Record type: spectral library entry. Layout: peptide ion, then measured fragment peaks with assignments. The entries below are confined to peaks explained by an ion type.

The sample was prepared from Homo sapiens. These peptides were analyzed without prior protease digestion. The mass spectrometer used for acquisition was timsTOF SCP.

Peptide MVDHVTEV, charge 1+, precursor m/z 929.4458
352.165=17 = int(VDH)
451.235=6 = int(VDHV)
455.212=24 = a4
483.205=100 = b4
554.282=22 = a5
582.272=91 = b5
683.320=33 = b6
780.385=6 = y7-H2O
794.354=15 = b7-H2O
812.364=51 = b7
911.435=51 = prec-H2O
Assignment confidence: 99%

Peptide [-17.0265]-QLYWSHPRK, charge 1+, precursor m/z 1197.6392
388.197=2 = b3
400.268=17 = y3
520.298=8 = y4-NH3
537.322=10 = y4
557.230=3 = b4-NH3
574.272=9 = b4
624.358=7 = y5
643.279=3 = b5-H2O
661.306=7 = b5
770.365=16 = a6
780.367=11 = b6-H2O
798.360=17 = b6
877.402=3 = b7-H2O
1023.531=7 = a8
1051.504=16 = b8
1069.530=100 = y8-NH3
1180.618=33 = prec-NH3
Assignment confidence: 99%